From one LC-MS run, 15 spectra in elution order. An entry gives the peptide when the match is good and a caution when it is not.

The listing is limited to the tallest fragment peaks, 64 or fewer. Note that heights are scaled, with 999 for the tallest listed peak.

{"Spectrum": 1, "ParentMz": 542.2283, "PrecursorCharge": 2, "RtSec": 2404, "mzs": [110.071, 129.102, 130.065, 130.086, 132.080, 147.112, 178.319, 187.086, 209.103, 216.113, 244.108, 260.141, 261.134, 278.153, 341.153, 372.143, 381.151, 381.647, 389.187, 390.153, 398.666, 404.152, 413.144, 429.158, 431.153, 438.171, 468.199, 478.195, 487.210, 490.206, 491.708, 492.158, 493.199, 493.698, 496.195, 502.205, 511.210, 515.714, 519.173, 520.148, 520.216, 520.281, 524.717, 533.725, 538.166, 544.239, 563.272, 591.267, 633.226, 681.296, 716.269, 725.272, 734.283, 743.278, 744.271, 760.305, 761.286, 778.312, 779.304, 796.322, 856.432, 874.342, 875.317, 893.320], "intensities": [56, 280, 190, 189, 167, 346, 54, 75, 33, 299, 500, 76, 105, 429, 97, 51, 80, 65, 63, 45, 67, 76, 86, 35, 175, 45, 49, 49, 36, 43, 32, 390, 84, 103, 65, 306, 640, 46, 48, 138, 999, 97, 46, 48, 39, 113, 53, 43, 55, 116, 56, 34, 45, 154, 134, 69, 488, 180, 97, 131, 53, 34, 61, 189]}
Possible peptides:
1) TWDHLEMK plus an aluminium ion in place of three protons (+23.958 Da), site not determined	0.90
Explained peaks: 110.071 = immonium H | 129.102 = y1-H2O | 130.086 = y1-NH3 | 147.112 = y1 | 260.141 = a2 | 278.153 = y2 | 341.153 = y5 2+ | 390.153 = y6-NH3 2+ | 398.666 = y6 2+ | 404.152 = int. HLE(+23.96) | 413.144 = y3-H2O | 431.153 = y3 | 491.708 = y7 2+ | 544.239 = y4 | 681.296 = y5 | 778.312 = y6-H2O | 779.304 = y6-NH3 | 796.322 = y6

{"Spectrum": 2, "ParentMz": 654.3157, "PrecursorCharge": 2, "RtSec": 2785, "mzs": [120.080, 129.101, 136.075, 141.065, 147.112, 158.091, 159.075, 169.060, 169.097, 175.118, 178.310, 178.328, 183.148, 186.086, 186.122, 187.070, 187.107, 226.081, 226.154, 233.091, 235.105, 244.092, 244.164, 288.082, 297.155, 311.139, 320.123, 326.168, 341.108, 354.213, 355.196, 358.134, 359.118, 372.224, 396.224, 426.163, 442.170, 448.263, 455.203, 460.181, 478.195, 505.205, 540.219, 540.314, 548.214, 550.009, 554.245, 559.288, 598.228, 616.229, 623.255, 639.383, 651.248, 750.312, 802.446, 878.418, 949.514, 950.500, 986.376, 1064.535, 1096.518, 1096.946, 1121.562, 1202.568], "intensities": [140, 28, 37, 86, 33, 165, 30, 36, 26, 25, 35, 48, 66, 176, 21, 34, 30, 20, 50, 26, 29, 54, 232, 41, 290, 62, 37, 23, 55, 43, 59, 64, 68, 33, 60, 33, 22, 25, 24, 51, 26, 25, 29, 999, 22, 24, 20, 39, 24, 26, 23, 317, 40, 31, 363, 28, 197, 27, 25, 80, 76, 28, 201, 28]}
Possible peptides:
1) AN(+0.98)GDFYVPAQPK	0.98
Calculated mass: 1306.6194 Da | Bonds covered: 9 of 11
Explained peaks: 120.080 = immonium F | 129.101 = y1-H2O | 136.075 = immonium Y | 147.112 = y1 | 159.075 = a2 | 169.060 = b2-H2O | 169.097 = int. PA | 187.070 = b2 | 226.081 = b3-H2O | 226.154 = y2-H2O | 244.092 = b3 | 244.164 = y2 | 288.082 = int. N(+0.98)GD | 297.155 = int. PAQ | 311.139 = int. FY | 320.123 = int. GDF | 341.108 = b4-H2O | 354.213 = y3-H2O | 355.196 = y3-NH3 | 359.118 = b4 | 372.224 = y3 | 396.224 = int. VPAQ | 426.163 = int. DFY | 540.314 = y5 | 639.383 = y6 | 651.248 = b6-H2O | 750.312 = b7-H2O | 802.446 = y7 | 949.514 = y8 | 1064.535 = y9 | 1121.562 = y10

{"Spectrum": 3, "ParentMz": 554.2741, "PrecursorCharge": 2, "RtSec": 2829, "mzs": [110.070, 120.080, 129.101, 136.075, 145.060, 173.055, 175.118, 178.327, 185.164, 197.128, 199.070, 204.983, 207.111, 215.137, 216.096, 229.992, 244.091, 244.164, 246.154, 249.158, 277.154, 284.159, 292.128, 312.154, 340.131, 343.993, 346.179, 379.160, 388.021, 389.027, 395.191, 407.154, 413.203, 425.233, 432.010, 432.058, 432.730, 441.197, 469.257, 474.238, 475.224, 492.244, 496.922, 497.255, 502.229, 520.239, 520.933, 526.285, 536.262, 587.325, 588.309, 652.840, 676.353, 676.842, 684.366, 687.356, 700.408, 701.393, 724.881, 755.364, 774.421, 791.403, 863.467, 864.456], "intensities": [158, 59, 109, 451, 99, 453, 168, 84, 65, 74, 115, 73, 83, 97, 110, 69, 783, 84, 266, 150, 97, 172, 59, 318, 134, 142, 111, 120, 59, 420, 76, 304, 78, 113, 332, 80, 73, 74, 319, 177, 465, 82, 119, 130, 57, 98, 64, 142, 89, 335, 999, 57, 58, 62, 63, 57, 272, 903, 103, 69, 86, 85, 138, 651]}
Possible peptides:
1) DGAYLLNN(+0.98)AR	0.75
2) DGAYLLN(+0.98)NAR	0.25
Positional isomers that this scan does not fully resolve.
Explained peaks, taking the likeliest candidate: 136.075 = immonium Y | 145.060 = a2 | 173.055 = b2 | 175.118 = y1 | 216.096 = a3 | 244.091 = b3 | 246.154 = y2 | 249.158 = int. YL-CO | 277.154 = int. YL | 292.128 = int. GAY | 379.160 = a4 | 407.154 = b4 | 432.730 = y7 2+ | 475.224 = y4 | 492.244 = a5 | 502.229 = b5-H2O | 520.239 = b5 | 588.309 = y5 | 684.366 = y6-NH3 | 701.393 = y6 | 864.456 = y7

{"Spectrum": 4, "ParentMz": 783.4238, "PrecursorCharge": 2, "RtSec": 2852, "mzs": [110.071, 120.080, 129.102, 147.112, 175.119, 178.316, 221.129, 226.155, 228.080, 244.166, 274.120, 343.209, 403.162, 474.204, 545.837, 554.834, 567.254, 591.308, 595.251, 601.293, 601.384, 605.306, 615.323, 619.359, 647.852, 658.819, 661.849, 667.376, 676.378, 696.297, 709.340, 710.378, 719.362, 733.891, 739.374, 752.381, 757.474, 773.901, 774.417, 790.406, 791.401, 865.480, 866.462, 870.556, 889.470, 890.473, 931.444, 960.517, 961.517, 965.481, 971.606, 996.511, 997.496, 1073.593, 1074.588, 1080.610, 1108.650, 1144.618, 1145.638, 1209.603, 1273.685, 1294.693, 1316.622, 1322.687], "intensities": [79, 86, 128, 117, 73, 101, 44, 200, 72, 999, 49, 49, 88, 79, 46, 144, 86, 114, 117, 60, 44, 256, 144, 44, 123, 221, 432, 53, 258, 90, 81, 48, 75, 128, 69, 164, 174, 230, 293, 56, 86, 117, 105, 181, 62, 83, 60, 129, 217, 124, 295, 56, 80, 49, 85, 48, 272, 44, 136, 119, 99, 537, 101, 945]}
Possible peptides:
1) VDNEHTIRPFIPK	0.99
Calculated mass: 1564.8362 Da | Bonds covered: 11 of 12
Explained peaks: 110.071 = immonium H | 120.080 = immonium F | 129.102 = y1-H2O | 147.112 = y1 | 226.155 = y2-H2O | 244.166 = y2 | 554.834 = y9 2+ | 567.254 = a5 | 595.251 = b5 | 605.306 = b10 2+ | 619.359 = y10 2+ | 661.849 = b11 2+ | 667.376 = y11-H2O 2+ | 676.378 = y11 2+ | 696.297 = b6 | 710.378 = b12 2+ | 733.891 = y12 2+ | 757.474 = y6 | 774.417 = p-H2O 2+ | 870.556 = y7 | 965.481 = b8 | 971.606 = y8 | 1209.603 = b10 | 1294.693 = a11 | 1322.687 = b11

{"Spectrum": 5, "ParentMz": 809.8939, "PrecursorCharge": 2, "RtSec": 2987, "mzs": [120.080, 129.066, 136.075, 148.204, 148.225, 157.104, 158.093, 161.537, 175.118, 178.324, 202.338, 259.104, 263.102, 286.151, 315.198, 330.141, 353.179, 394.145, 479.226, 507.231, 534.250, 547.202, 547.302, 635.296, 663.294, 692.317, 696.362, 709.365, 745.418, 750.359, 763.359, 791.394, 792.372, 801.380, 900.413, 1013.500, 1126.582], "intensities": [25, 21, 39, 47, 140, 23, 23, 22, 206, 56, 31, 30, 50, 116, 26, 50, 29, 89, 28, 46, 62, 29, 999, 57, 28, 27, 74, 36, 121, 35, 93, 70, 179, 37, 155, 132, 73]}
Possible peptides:
1) NSGAYLLHQTPMMR	0.50
2) NSGAYLIHQTPMMR	0.50
Leucine and isoleucine cannot be told apart here.
Explained peaks, taking the likeliest candidate: 136.075 = immonium Y | 158.093 = y1-NH3 | 175.118 = y1 | 259.104 = b3 | 330.141 = b4 | 534.250 = y4 | 635.296 = y5 | 709.365 = y12 2+ | 763.359 = y6 | 801.380 = p-NH3 2+ | 900.413 = y7 | 1013.500 = y8 | 1126.582 = y9

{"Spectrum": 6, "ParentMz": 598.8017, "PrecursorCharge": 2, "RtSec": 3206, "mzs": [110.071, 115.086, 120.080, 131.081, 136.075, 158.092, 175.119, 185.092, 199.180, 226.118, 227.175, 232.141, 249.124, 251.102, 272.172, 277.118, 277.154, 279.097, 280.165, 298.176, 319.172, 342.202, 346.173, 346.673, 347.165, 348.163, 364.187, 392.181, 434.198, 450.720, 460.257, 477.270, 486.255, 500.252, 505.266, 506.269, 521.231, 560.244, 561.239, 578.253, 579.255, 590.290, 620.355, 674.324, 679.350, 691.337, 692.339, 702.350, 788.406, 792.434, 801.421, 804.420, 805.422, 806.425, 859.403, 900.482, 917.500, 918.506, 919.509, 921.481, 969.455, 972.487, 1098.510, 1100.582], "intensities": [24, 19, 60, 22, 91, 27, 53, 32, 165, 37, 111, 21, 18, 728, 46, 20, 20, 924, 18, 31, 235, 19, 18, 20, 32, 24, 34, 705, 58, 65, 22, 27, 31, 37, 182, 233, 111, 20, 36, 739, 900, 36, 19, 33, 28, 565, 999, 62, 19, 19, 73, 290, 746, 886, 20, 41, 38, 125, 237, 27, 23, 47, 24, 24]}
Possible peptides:
1) DYIIIGSDSGR at M+1	0.99
Calculated mass: 1194.5881 Da | Bonds covered: 9 of 10
Explained peaks: 136.075 = immonium Y | 158.092 = y1-NH3 | 175.119 = y1 | 199.180 = int. II-CO | 227.175 = int. II | 232.141 = y2 | 251.102 = a2 | 277.154 = int. YI | 279.097 = b2 | 319.172 = y3 | 346.173 = y7 2+ | 346.673 = y7 2+ isotope | 364.187 = a3 | 392.181 = b3 | 434.198 = y4 | 477.270 = a4 | 505.266 = b4 | 506.269 = b4 isotope | 521.231 = y5 | 560.244 = y6-H2O | 578.253 = y6 | 579.255 = y6 isotope | 691.337 = y7 | 692.339 = y7 isotope | 804.420 = y8 | 805.422 = y8 isotope | 900.482 = y9-NH3 | 917.500 = y9 | 918.506 = y9 isotope

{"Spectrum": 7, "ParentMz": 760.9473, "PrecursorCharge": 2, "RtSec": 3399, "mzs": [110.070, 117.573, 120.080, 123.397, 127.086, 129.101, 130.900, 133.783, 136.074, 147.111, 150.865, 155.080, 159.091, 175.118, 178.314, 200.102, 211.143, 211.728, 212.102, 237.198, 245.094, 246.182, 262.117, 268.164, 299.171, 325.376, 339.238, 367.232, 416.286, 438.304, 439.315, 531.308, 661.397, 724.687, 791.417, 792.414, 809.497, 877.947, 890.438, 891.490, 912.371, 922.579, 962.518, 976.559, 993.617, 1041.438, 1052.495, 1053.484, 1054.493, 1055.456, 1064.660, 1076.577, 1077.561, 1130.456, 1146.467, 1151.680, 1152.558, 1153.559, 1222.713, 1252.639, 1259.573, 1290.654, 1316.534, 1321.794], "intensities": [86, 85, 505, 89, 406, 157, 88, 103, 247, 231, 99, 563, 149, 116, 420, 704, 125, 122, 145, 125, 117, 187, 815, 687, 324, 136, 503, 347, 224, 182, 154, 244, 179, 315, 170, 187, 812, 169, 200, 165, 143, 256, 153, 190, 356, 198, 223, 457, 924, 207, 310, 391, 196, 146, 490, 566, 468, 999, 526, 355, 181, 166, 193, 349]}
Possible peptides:
1) AQVASAALPRPAQLK	0.50
2) AQVASAAIPRPAQLK	0.50
Leucine and isoleucine cannot be told apart here.
Explained peaks, taking the likeliest candidate: 129.101 = y1-H2O | 147.111 = y1 | 200.102 = b2 | 299.171 = b3 | 661.397 = y13 2+ | 792.414 = b9-NH3 | 809.497 = y7 | 922.579 = y8 | 993.617 = y9 | 1064.660 = y10 | 1151.680 = y11 | 1222.713 = y12 | 1321.794 = y13

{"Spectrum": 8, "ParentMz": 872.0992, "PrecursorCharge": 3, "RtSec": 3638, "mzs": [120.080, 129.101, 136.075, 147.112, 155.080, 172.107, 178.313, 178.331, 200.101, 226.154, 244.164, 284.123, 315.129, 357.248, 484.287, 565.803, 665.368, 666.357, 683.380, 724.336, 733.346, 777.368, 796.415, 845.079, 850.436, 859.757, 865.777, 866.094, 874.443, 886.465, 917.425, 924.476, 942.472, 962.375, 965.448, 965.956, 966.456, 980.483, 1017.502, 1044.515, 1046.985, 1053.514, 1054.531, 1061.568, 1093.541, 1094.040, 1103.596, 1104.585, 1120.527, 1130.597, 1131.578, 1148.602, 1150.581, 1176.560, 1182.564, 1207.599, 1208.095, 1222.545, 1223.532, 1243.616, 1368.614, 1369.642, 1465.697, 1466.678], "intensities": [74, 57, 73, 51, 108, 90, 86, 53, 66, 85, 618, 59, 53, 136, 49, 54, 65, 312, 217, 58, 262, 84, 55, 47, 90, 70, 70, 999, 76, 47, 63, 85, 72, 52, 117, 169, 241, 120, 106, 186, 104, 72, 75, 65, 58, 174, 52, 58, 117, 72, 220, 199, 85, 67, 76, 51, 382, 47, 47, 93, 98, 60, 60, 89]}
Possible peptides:
1) QADIVRPPPSSPGEEEQEYFLPK at M+1	0.99
Calculated mass: 2612.2758 Da | Bonds covered: 15 of 22
Explained peaks: 120.080 = immonium F | 129.101 = y1-H2O | 136.075 = immonium Y | 147.112 = y1 | 155.080 = int. PG | 172.107 = a2 | 200.101 = b2 | 226.154 = y2-H2O | 244.164 = y2 | 284.123 = int. PGE | 315.129 = b3 | 357.248 = y3 | 484.287 = int. DIVR | 565.803 = b11-H2O 2+ | 665.368 = b6-H2O | 666.357 = b6-NH3 | 683.380 = b6 | 724.336 = y12-H2O 2+ | 733.346 = y12 2+ | 796.415 = y6 | 866.094 = p-NH3 3+ | 917.425 = y16 2+ | 924.476 = y7 | 965.448 = b18-NH3 2+ | 965.956 = y17 2+ | 966.456 = y17 2+ isotope | 1046.985 = b19-NH3 2+ | 1053.514 = y8 | 1061.568 = b10 | 1093.541 = y19 2+ | 1094.040 = y19 2+ isotope | 1130.597 = b11-H2O | 1131.578 = b11-NH3 | 1148.602 = b11 | 1176.560 = b21-H2O 2+ | 1182.564 = y9 | 1207.599 = y21 2+ | 1208.095 = y21 2+ isotope | 1368.614 = y11 | 1465.697 = y12

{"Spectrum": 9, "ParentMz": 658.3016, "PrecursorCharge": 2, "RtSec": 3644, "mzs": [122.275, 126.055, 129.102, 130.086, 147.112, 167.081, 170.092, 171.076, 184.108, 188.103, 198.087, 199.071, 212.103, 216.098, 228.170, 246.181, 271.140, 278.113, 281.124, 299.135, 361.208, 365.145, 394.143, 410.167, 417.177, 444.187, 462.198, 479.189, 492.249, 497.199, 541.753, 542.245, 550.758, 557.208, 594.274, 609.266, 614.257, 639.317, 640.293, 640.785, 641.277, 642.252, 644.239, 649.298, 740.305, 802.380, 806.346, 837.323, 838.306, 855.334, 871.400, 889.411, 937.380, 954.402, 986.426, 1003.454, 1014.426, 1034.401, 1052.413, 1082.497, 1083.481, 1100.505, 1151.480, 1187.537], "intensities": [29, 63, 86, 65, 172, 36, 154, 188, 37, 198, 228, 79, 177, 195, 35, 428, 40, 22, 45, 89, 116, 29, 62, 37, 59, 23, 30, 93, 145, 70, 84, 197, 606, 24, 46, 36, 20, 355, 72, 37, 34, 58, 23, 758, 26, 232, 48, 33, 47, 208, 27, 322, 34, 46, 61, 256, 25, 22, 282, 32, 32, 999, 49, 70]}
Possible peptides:
1) QSPNSYFMDVK	0.99
Calculated mass: 1314.5914 Da | Bonds covered: 10 of 10
Explained peaks: 129.102 = y1-H2O | 130.086 = y1-NH3 | 147.112 = y1 | 184.108 = int. PN-CO | 188.103 = a2 | 198.087 = b2-H2O | 199.071 = b2-NH3 | 212.103 = int. PN | 216.098 = b2 | 228.170 = y2-H2O | 246.181 = y2 | 281.124 = int. SPN-H2O | 299.135 = int. SPN | 361.208 = y3 | 365.145 = int. NSY | 394.143 = int. FMD | 410.167 = b4-NH3 | 462.198 = int. PNSY | 492.249 = y4 | 497.199 = b5-NH3 | 541.753 = y9-H2O 2+ | 542.245 = y9-NH3 2+ | 550.758 = y9 2+ | 557.208 = int. YFMD | 594.274 = y10 2+ | 609.266 = int. PNSYF | 639.317 = y5 | 649.298 = p-H2O 2+ | 740.305 = int. PNSYFM | 802.380 = y6 | 806.346 = b7-H2O | 871.400 = y7-H2O | 889.411 = y7 | 937.380 = b8-H2O | 986.426 = y8-NH3 | 1003.454 = y8 | 1052.413 = b9-H2O | 1082.497 = y9-H2O | 1083.481 = y9-NH3 | 1100.505 = y9 | 1151.480 = b10-H2O | 1187.537 = y10

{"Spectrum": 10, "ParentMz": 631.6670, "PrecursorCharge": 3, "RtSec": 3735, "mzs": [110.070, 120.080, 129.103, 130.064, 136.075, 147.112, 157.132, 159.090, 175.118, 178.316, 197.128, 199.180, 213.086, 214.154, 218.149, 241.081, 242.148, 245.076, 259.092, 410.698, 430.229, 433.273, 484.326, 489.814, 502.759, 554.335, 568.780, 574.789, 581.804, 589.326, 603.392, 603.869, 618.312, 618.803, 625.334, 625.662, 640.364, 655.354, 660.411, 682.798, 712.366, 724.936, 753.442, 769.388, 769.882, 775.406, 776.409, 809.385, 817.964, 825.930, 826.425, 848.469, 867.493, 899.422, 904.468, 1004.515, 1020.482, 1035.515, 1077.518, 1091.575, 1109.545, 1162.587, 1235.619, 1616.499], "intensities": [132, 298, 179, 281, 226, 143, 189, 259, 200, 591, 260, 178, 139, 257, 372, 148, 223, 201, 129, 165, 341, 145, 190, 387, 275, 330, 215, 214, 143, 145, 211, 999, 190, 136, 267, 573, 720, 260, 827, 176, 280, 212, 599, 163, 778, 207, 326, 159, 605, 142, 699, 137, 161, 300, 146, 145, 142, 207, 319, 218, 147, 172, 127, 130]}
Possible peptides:
1) QLLN(+0.98)NFASHQVPLPDAK	0.80
2) QLLNN(+0.98)FASHQVPLPDAK	0.10
Explained peaks, taking the likeliest candidate: 110.070 = immonium H | 120.080 = immonium F | 129.103 = y1-H2O | 147.112 = y1 | 214.154 = a2 | 218.149 = y2 | 242.148 = b2 | 430.229 = y4 | 568.780 = b10-H2O 2+ | 581.804 = y11 2+ | 618.312 = b11-H2O 2+ | 618.803 = b11-NH3 2+ | 625.662 = p-H2O 3+ | 640.364 = y6 | 655.354 = y12 2+ | 712.366 = y13 2+ | 769.882 = y14 2+ | 826.425 = y15 2+ | 867.493 = y8 | 1091.575 = y10 | 1235.619 = b11-H2O

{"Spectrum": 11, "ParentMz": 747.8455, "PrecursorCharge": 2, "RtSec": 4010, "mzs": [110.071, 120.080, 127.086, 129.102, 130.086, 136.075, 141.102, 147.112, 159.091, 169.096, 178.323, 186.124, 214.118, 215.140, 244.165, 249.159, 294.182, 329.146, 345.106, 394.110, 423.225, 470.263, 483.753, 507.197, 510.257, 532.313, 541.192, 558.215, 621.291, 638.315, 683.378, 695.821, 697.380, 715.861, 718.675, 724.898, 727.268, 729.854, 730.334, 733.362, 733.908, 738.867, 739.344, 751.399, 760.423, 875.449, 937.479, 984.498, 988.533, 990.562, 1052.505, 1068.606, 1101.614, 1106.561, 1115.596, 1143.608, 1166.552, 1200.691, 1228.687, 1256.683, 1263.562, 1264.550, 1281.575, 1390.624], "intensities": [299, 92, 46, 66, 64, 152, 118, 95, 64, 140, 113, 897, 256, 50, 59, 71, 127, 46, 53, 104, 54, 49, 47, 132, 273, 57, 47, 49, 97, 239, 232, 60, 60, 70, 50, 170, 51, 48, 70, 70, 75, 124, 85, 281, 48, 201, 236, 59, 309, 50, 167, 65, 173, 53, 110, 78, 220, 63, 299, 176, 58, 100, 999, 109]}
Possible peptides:
1) NVDNDWLQSEFK	0.99
Calculated mass: 1493.6787 Da | Bonds covered: 10 of 11
Explained peaks: 120.080 = immonium F | 129.102 = y1-H2O | 130.086 = y1-NH3 | 147.112 = y1 | 159.091 = immonium W | 186.124 = a2 | 214.118 = b2 | 294.182 = y2 | 329.146 = b3 | 345.106 = int. DND | 423.225 = y3 | 510.257 = y4 | 541.192 = b5-NH3 | 558.215 = b5 | 621.291 = y5-NH3 | 638.315 = y5 | 727.268 = b6-NH3 | 751.399 = y6 | 937.479 = y7 | 1052.505 = y8 | 1166.552 = y9 | 1263.562 = y10-H2O | 1264.550 = y10-NH3 | 1281.575 = y10

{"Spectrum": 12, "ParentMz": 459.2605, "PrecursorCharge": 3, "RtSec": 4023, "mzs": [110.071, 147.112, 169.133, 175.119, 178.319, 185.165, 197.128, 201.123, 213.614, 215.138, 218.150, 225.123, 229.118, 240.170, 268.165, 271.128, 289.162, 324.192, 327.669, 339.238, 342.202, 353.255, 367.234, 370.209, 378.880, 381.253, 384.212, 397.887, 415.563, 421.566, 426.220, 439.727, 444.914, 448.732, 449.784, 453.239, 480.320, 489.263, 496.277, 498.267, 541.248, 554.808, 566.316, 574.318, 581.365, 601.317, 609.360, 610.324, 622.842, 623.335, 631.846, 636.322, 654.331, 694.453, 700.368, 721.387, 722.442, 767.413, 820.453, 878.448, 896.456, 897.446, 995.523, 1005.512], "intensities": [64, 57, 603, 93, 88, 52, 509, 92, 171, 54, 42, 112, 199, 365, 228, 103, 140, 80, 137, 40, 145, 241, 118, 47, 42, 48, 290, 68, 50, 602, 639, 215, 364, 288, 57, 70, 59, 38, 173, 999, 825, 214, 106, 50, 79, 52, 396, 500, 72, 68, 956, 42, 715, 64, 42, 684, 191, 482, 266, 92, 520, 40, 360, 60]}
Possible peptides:
1) LAT(-18.01)IVEIIDHNR	0.85
Calculated mass: 1374.7619 Da | Bonds covered: 11 of 11
Explained peaks: 110.071 = immonium H | 169.133 = int. T(-18.01)I-CO | 175.119 = y1 | 197.128 = int. T(-18.01)I | 201.123 = int. VE-CO | 213.614 = y3 2+ | 229.118 = int. VE | 240.170 = a3 | 268.165 = b3 | 271.128 = y4 2+ | 289.162 = y2 | 324.192 = int. IVE-H2O | 327.669 = y5 2+ | 342.202 = int. IVE | 353.255 = a4 | 367.234 = int. AT(-18.01)IV | 370.209 = y9 3+ | 381.253 = b4 | 384.212 = y6 2+ | 397.887 = y10 3+ | 421.566 = y11 3+ | 426.220 = y3 | 439.727 = y7-H2O 2+ | 448.732 = y7 2+ | 480.320 = b5 | 489.263 = y8-H2O 2+ | 498.267 = y8 2+ | 541.248 = y4 | 554.808 = y9 2+ | 581.365 = a6 | 609.360 = b6 | 622.842 = y11-H2O 2+ | 623.335 = y11-NH3 2+ | 631.846 = y11 2+ | 636.322 = y5-H2O | 654.331 = y5 | 694.453 = a7 | 722.442 = b7 | 767.413 = y6 | 878.448 = y7-H2O | 896.456 = y7 | 995.523 = y8

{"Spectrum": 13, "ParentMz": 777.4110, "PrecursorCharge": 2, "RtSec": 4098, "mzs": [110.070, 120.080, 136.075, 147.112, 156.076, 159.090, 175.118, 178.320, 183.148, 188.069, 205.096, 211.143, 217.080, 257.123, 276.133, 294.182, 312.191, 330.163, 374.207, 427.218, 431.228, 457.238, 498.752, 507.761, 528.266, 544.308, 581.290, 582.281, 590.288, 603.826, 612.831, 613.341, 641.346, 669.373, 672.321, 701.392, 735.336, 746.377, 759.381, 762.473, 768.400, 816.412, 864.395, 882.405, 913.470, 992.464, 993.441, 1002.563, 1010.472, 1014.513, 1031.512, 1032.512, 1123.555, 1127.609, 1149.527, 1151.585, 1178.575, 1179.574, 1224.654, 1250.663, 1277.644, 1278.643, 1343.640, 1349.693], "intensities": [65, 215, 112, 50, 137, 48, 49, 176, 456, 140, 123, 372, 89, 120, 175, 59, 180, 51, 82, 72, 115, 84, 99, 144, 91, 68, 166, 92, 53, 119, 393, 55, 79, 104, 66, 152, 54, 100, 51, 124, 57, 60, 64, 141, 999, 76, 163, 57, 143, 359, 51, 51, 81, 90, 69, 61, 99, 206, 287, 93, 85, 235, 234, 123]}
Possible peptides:
1) TDLPLTPN(+0.98)GENIIR	0.98
Calculated mass: 1552.8097 Da | Bonds covered: 8 of 13
Explained peaks: 175.118 = y1 | 217.080 = b2 | 294.182 = int. PLT-H2O | 312.191 = int. PLT | 330.163 = b3 | 427.218 = b4 | 457.238 = y8 2+ | 498.752 = y9-H2O 2+ | 507.761 = y9 2+ | 581.290 = int. PLTPN(+0.98)G | 603.826 = y11-H2O 2+ | 612.831 = y11 2+ | 641.346 = b6 | 669.373 = y12 2+ | 701.392 = y6 | 768.400 = p-H2O 2+ | 816.412 = y7 | 913.470 = y8 | 1014.513 = y9 | 1127.609 = y10 | 1224.654 = y11

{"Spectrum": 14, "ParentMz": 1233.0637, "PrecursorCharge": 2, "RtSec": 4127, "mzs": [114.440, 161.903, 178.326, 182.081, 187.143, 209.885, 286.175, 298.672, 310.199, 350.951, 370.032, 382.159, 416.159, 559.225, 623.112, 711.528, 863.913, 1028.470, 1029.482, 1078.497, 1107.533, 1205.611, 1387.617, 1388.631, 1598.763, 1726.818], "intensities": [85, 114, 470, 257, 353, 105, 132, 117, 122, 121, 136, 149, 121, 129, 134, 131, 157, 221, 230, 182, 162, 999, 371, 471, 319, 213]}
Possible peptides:
1) TIAEYNAQHPDFPLQGDSVEAY	0.60
Explained peaks: 182.081 = y1 | 187.143 = a2 | 286.175 = b3 | 382.159 = y3 | 1028.470 = b9 | 1029.482 = b9 isotope | 1078.497 = y10 | 1387.617 = b12 | 1388.631 = b12 isotope

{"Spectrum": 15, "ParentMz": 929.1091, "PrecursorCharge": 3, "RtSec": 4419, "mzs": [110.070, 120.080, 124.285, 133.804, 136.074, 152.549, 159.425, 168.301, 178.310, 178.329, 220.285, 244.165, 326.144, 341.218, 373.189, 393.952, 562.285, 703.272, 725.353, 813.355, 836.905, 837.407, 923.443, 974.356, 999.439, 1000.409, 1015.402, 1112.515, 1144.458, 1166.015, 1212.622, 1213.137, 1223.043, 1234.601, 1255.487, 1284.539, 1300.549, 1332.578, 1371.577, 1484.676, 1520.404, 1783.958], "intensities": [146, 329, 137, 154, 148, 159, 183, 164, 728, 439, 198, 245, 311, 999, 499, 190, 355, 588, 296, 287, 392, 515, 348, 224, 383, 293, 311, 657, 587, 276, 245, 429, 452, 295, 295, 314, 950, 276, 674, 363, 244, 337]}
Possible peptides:
1) NADHFVEWIPNNIQTAHC(+125.05)DIPPK at M+1	0.85
Calculated mass: 2783.3126 Da | Bonds covered: 7 of 22
Explained peaks: 110.070 = immonium H | 120.080 = immonium F | 244.165 = y2 | 326.144 = int. PNN | 341.218 = y3 | 813.355 = b7 | 836.905 = y14 2+ | 837.407 = y14 2+ isotope | 999.439 = b8 | 1112.515 = b9 | 1166.015 = b19 2+ | 1234.601 = y10

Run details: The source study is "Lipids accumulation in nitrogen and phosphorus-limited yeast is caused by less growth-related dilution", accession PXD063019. The study covers Yarrowia lipolytica and Rhodotorula toruloides. Sample details: strain: IFO0880; material: cells; method: label-free data-dependent acquisition, Orbitrap Fusion Lumos. Protease used: trypsin. The fragments were produced by HCD.